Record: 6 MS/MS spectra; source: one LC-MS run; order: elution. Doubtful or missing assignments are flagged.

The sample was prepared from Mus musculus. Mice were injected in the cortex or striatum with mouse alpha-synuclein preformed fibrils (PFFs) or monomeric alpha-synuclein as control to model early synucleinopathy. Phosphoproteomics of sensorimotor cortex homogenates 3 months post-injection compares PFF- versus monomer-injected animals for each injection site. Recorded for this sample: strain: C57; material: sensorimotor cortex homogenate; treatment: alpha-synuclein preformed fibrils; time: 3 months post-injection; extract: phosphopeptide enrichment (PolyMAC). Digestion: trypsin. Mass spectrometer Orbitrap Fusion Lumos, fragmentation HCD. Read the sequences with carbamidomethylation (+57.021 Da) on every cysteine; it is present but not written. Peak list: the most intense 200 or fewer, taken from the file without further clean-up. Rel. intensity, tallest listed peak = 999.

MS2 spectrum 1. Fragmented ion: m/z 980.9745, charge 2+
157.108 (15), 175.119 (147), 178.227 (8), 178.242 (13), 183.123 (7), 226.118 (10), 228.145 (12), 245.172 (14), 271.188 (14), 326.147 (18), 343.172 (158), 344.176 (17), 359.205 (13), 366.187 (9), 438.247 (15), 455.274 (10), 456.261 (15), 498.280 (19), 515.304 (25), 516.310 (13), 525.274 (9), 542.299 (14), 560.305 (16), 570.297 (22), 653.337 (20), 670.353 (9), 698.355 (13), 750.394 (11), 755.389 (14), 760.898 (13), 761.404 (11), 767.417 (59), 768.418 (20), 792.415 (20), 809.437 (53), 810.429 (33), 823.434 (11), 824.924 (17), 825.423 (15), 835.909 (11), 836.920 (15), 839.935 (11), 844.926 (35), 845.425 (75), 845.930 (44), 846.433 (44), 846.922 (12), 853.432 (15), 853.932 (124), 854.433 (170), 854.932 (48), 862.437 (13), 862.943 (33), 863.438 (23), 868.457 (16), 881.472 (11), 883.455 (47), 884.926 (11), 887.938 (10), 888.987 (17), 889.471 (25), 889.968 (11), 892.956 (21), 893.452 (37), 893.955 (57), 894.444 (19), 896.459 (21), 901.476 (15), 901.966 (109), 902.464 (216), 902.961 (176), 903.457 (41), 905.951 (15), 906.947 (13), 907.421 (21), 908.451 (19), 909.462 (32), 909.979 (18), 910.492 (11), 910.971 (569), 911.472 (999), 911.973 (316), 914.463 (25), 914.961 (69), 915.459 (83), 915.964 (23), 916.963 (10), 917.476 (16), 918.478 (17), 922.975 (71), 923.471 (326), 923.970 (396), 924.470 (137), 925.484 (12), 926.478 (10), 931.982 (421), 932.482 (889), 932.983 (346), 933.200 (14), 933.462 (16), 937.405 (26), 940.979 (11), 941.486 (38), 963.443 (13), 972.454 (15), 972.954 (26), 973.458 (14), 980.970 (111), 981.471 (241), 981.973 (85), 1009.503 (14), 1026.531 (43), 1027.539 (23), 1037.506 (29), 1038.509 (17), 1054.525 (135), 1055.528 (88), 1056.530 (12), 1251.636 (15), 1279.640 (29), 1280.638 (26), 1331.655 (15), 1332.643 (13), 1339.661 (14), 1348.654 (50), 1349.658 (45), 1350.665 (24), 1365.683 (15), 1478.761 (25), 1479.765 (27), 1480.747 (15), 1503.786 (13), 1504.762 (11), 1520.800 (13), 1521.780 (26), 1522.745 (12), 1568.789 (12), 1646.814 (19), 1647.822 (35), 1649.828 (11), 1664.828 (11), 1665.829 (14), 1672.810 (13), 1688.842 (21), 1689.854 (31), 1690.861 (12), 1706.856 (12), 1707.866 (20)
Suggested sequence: RADLNQGIGEPQS[Phospho]PSRR - 0.99
Modifications: phosphorylation on S13; Formula: C76H130N29O30P; Cleavages seen: 11 of 16; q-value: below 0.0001; Protein's organism: Mus musculus
Fragment assignments: 157.11 [y1-H2O]; 175.12 [y1]; 228.15 [b2]; 326.15 [b3-NH3]; 343.17 [b3]; 344.18 [b3 13C]; 438.25 [b4-H2O]; 456.26 [b4]; 498.28 [y4-NH3]; 515.30 [y4]; 516.31 [y4 13C]; 570.30 [b5]; 698.36 [b6]; 760.90 [y14-H3PO4++]; 761.40 [y14-H3PO4++ 13C]; 809.44 [y7-H3PO4]; 844.93 [b16-H3PO4++]; 853.93 [y16-H3PO4++]; 854.43 [y16-H3PO4++ 13C]; 854.93 [y16-H3PO4++ 13C2]; 868.46 [b8]; 907.42 [y7]; 908.45 [b9-NH3]; 925.48 [b9]; 931.98 [precursor-H3PO4++]; 932.48 [precursor-H3PO4++ 13C]; 932.98 [precursor-H3PO4++ 13C2]; 972.45 [precursor-NH3++]; 972.95 [precursor-NH3++ 13C]; 973.46 [precursor-NH3++ 13C2]; 980.97 [precursor++]; 981.47 [precursor++ 13C]; 981.97 [precursor++ 13C2]; 1026.53 [a10]; 1027.54 [a10 13C]; 1037.51 [b10-NH3]; 1038.51 [b10-NH3 13C]; 1054.53 [b10]; 1055.53 [b10 13C]; 1056.53 [b10 13C2]; 1251.64 [a12]; 1279.64 [b12]; 1280.64 [b12 13C]; 1348.65 [b13-H3PO4]; 1349.66 [b13-H3PO4 13C]; 1350.67 [b13-H3PO4 13C2]; 1520.80 [y14-H3PO4]; 1688.84 [b16-H3PO4]; 1689.85 [b16-H3PO4 13C]; 1690.86 [b16-H3PO4 13C2]; 1706.86 [y16-H3PO4]; 1707.87 [y16-H3PO4 13C]

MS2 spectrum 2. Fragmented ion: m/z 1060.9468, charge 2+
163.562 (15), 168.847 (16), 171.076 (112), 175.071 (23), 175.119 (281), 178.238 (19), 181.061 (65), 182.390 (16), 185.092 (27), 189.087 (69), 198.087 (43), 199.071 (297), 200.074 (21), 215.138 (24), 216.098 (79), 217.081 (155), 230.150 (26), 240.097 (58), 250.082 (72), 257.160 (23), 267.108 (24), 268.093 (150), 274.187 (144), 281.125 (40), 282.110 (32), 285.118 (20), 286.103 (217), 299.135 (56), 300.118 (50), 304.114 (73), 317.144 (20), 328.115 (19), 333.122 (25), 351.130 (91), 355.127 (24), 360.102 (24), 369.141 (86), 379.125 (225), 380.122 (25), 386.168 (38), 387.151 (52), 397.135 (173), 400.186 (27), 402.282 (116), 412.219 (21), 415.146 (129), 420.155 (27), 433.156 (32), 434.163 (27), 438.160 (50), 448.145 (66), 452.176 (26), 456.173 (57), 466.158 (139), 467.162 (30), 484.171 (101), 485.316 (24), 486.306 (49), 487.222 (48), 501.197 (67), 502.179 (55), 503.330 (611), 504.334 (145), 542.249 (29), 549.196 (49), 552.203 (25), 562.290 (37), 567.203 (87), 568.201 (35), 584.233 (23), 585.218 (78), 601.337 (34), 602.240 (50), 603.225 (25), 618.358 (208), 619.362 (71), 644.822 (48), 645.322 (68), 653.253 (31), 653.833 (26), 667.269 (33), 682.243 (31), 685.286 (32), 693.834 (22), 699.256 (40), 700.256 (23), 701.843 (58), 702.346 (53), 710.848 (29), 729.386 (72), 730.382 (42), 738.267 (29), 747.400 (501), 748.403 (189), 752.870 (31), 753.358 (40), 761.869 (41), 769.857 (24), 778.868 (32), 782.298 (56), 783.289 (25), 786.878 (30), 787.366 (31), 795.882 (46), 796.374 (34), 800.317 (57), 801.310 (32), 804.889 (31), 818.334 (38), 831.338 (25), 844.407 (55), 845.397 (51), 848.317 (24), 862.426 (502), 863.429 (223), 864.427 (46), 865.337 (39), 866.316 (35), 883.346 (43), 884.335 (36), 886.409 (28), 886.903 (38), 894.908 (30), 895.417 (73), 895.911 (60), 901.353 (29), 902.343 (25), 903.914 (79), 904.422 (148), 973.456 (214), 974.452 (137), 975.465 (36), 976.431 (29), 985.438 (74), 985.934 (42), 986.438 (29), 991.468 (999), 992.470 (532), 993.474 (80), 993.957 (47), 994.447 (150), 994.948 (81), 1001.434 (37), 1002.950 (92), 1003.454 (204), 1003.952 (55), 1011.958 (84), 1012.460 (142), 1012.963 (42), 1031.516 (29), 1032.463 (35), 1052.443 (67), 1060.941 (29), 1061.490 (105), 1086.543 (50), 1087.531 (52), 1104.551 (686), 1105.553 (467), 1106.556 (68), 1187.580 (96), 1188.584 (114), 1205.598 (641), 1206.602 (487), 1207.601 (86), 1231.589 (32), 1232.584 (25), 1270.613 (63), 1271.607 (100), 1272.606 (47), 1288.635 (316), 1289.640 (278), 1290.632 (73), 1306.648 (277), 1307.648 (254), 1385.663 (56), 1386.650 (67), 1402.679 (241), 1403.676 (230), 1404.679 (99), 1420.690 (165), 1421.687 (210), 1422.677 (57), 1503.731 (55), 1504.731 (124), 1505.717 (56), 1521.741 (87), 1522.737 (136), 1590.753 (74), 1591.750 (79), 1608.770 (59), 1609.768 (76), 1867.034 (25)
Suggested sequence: ESSES[Phospho]TNTTIEDEDTKVR - 0.70 / ESSESTNT[Phospho]TIEDEDTKVR - 0.10 / ESSEST[Phospho]NTTIEDEDTKVR - 0.10 / ESS[Phospho]ESTNTTIEDEDTKVR - 0.05
Localization is not certain.
Protein's organism: Mus musculus
Fragment assignments, assuming the first: 175.07 [int SS]; 175.12 [y1]; 189.09 [a2]; 198.09 [int TN-H2O]; 199.07 [b2-H2O]; 200.07 [b2-H2O 13C]; 215.14 [int TI]; 216.10 [int TN]; 217.08 [b2]; 230.15 [int TK]; 257.16 [y2-NH3]; 274.19 [y2]; 286.10 [b3-H2O]; 299.14 [int TNT-H2O]; 304.11 [b3]; 317.14 [int TNT]; 360.10 [int DED]; 402.28 [y3]; 415.15 [b4-H2O]; 433.16 [b4]; 485.32 [y4-H2O]; 486.31 [y4-NH3]; 502.18 [b5-H3PO4]; 503.33 [y4]; 504.33 [y4 13C]; 603.23 [b6-H3PO4]; 618.36 [y5]; 619.36 [y5 13C]; 644.82 [y11-H2O++]; 645.32 [y11-H2O++ 13C]; 653.83 [y11++]; 701.84 [y12-H2O++]; 702.35 [y12-H2O++ 13C]; 710.85 [y12++]; 729.39 [y6-H2O]; 747.40 [y6]; 748.40 [y6 13C]; 795.88 [y14-H3PO4++]; 845.40 [y7-NH3]; 862.43 [y7]; 863.43 [y7 13C]; 864.43 [y7 13C2]; 903.91 [y16-H3PO4++]; 904.42 [y16-H3PO4++ 13C]; 973.46 [y8-H2O]; 974.45 [y8-H2O 13C]; 991.47 [y8]; 992.47 [y8 13C]; 993.47 [y8 13C2]; 1011.96 [precursor-H3PO4++]; 1012.46 [precursor-H3PO4++ 13C]; 1012.96 [precursor-H3PO4++ 13C2]; 1052.44 [precursor-NH3++]; 1060.94 [precursor++]; 1086.54 [y9-H2O]; 1087.53 [y9-NH3]; 1104.55 [y9]; 1105.55 [y9 13C]; 1106.56 [y9 13C2]; 1187.58 [y10-H2O]; 1188.58 [y10-NH3]; 1205.60 [y10]; 1206.60 [y10 13C]; 1207.60 [y10 13C2]; 1288.64 [y11-H2O]; 1289.64 [y11-H2O 13C]; 1306.65 [y11]; 1307.65 [y11 13C]; 1402.68 [y12-H2O]; 1403.68 [y12-H2O 13C]; 1404.68 [y12-H2O 13C2]; 1420.69 [y12]; 1421.69 [y12 13C]; 1503.73 [y13-H2O]; 1521.74 [y13]; 1522.74 [y13 13C]; 1590.75 [y14-H3PO4]; 1591.75 [y14-H3PO4 13C]

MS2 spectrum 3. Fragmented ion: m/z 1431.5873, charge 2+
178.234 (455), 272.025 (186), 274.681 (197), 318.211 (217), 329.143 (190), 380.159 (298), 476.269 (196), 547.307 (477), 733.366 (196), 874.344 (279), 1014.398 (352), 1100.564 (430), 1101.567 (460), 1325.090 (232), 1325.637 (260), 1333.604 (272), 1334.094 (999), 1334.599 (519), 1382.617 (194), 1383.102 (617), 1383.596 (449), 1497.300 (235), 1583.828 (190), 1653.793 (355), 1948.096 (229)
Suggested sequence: AEGAGTEEEGT[Phospho]PKES[Phospho]EPQAAADATEVK - 0.90
Modifications: phosphorylation on T11 and phosphorylation on S15; Formula: C110H178N30O55P2; Cleavages seen: 6 of 26; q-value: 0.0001; Protein's organism: Mus musculus
Fragment assignments: 329.14 [b4]; 476.27 [y4]; 547.31 [y5]; 733.37 [y7]; 874.34 [b9]; 1014.40 [b11-H3PO4]; 1100.56 [y11]; 1101.57 [y11 13C]; 1382.62 [precursor-H3PO4++]

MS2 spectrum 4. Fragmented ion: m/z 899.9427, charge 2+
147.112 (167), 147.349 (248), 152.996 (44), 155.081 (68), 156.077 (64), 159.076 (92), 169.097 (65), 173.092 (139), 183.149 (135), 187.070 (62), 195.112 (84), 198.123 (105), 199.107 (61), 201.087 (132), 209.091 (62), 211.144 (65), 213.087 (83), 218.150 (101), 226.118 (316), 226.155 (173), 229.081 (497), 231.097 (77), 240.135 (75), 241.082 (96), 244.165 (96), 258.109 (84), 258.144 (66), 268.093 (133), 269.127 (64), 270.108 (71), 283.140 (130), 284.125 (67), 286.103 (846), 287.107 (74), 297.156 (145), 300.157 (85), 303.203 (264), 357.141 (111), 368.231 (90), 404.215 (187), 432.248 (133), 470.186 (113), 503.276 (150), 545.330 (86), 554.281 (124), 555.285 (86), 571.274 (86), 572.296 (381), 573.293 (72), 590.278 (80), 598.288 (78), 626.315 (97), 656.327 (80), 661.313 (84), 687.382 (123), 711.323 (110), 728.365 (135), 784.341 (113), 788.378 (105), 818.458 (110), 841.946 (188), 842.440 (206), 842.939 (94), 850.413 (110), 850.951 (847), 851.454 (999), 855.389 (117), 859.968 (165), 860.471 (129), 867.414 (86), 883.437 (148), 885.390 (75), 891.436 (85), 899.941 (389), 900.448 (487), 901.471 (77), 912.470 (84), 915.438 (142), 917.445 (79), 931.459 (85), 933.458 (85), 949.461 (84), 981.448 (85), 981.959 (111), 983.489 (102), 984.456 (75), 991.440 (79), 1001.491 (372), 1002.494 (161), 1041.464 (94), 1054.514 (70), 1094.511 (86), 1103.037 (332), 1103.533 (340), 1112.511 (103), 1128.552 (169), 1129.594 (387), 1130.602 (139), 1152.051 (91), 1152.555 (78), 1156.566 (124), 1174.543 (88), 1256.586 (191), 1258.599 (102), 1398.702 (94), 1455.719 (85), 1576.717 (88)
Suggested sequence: RMSKS[Phospho]PVDSSVLEGVK - 0.99
Modifications: phosphorylation on S5; Formula: C72H128N21O28PS; Cleavages seen: 7 of 15; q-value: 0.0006; Protein's organism: Mus musculus
Fragment assignments: 147.11 [y1]; 300.16 [int LEG]; 303.20 [y3]; 432.25 [y4]; 503.28 [b4]; 545.33 [y5]; 572.30 [b5-H3PO4]; 728.37 [b14-H3PO4++]; 818.46 [y8]; 850.95 [precursor-H3PO4++]; 851.45 [precursor-H3PO4++ 13C]; 883.44 [b8-H3PO4]; 891.44 [precursor-NH3++]; 899.94 [precursor++]; 900.45 [precursor++ 13C]; 1129.59 [y11]; 1130.60 [y11 13C]; 1156.57 [b11-H3PO4]; 1398.70 [b13-H3PO4]; 1455.72 [b14-H3PO4]

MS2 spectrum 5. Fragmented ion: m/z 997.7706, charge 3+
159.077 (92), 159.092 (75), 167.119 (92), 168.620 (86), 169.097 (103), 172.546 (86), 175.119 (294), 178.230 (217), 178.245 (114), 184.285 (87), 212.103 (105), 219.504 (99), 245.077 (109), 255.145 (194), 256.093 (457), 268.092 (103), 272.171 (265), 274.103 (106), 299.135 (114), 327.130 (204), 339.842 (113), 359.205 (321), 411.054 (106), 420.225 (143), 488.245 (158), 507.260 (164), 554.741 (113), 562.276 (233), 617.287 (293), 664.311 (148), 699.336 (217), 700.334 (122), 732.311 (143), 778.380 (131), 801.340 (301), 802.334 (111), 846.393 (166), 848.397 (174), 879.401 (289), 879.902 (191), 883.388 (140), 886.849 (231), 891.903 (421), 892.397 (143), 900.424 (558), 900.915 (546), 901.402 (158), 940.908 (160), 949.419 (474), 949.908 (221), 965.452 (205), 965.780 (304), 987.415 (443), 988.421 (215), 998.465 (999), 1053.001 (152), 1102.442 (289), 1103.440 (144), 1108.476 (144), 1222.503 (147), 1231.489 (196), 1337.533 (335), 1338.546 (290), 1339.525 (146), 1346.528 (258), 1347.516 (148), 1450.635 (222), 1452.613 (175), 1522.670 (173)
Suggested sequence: GTADETSKSGKQS[Phospho]IAIDDCTFHQCVR - 0.25 / GTADETS[Phospho]KSGKQSIAIDDCTFHQCVR - 0.25 / GTADETSKS[Phospho]GKQSIAIDDCTFHQCVR - 0.20 / GTADET[Phospho]SKSGKQSIAIDDCTFHQCVR - 0.10
Localization is not certain.
Fragment assignments, assuming the first: 159.08 [b2]; 175.12 [y1]; 212.10 [b3-H2O]; 327.13 [b4-H2O]; 562.28 [y4]; 699.34 [y5]; 700.33 [y5 13C]; 846.39 [y6]; 1222.50 [y9]; 1337.53 [y10]; 1338.55 [y10 13C]; 1339.53 [b13-H2O]; 1450.64 [y11]; 1452.61 [b14-H2O]

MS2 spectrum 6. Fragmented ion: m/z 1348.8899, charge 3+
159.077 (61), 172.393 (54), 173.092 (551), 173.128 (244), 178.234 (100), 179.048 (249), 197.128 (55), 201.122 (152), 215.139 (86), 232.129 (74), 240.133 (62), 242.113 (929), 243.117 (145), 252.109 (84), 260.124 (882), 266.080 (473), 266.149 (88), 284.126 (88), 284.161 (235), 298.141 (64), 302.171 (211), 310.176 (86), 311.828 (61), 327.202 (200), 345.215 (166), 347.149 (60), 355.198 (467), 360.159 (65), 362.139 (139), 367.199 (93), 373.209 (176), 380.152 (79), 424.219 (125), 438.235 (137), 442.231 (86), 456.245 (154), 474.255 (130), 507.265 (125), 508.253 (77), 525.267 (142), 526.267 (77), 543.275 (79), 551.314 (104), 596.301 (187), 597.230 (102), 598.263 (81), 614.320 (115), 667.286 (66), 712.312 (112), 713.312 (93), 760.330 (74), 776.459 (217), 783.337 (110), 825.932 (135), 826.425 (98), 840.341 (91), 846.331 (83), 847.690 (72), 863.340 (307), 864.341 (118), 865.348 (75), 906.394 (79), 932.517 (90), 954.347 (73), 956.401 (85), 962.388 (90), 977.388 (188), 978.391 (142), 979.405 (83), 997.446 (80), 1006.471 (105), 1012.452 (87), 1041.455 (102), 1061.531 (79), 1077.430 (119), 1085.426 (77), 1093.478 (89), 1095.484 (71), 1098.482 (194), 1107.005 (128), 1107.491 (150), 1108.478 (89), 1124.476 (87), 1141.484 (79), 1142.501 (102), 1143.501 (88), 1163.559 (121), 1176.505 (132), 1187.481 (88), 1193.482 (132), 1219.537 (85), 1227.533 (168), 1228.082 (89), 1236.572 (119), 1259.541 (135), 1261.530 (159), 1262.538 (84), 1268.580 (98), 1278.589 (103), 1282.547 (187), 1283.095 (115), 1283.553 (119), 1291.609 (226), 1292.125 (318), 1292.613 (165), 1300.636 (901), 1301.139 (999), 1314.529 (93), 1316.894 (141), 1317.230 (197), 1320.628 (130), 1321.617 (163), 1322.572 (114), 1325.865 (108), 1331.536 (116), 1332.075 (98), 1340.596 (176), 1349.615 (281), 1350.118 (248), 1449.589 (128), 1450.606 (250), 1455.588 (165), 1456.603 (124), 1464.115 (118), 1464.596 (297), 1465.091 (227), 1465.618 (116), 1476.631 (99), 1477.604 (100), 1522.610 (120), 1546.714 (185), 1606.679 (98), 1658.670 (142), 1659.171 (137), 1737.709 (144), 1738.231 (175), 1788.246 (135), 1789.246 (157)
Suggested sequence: TASLTSASSVDGSRPQPCAHSDS[Phospho]SEGMGQVNHTMEVSC - 0.40 / TASLTSASSVDGSRPQPCAHSDSS[Phospho]EGMGQVNHTMEVSC - 0.25 / TASLTSASSVDGSRPQPCAHS[Phospho]DSSEGMGQVNHTMEVSC - 0.15
Localization is not certain.
Protein's organism: Mus musculus
Fragment assignments, assuming the first: 173.09 [b2]; 179.05 [y1]; 232.13 [a3]; 242.11 [b3-H2O]; 243.12 [b3-H2O 13C]; 260.12 [b3]; 266.08 [y2]; 284.16 [int SLT-H2O]; 302.17 [int SLT]; 345.22 [a4]; 355.20 [b4-H2O]; 360.16 [int MEV]; 362.14 [int TME]; 373.21 [b4]; 456.25 [b5-H2O]; 474.26 [b5]; 543.28 [b6-H2O]; 614.32 [b7-H2O]; 863.34 [y7]; 864.34 [y7 13C]; 865.35 [y7 13C2]; 977.39 [y8]; 978.39 [y8 13C]; 997.45 [b20-NH3++]; 1098.48 [b22-NH3++]; 1107.01 [b22++]; 1187.48 [y10-NH3]; 1261.53 [y11]; 1262.54 [y11 13C]; 1320.63 [b14]; 1449.59 [y13]; 1464.12 [y27-H3PO4++]